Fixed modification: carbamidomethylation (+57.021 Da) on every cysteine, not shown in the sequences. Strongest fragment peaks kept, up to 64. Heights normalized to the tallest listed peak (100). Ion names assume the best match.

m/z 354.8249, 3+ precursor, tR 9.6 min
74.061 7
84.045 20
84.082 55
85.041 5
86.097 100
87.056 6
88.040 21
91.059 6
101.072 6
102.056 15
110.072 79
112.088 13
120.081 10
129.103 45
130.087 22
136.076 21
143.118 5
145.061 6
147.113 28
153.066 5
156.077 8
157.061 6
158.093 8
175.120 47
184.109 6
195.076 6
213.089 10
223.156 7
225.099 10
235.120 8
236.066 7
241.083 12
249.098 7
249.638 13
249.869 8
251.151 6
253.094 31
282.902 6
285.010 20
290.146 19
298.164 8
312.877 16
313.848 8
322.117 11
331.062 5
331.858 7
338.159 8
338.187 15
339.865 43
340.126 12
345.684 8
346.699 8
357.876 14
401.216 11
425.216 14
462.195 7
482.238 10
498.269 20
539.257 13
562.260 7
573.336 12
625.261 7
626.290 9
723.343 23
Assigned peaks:
| m/z | ion |
|---|---|
| 88.040 | immonium D |
| 110.072 | immonium H |
| 112.088 | immonium R-NH3 |
| 136.076 | immonium Y |
| 158.093 | y1-NH3 |
| 175.120 | y1 |
| 322.117 | b3-H2O |
| 338.187 | y2 |
| 340.126 | b3 |
| 425.216 | y3 |
| 482.238 | y4 |
| 539.257 | y5 |
| 626.290 | y6 |
| 723.343 | y7 |
Peptide: SDHPSGGSYR (secure)
PTMs: none | Formula: C43H63N15O17 | Calculated monoisotopic mass: 1061.4526 Da | Error: +0.2 ppm | Bonds covered: 7 of 9 | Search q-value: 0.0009

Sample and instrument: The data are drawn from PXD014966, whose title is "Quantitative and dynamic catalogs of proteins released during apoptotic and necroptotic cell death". The sample originates from Homo sapiens. Experimental condition: time: 7 h; method: label-free. The proteins were cleaved with trypsin. Peptides were fragmented with HCD.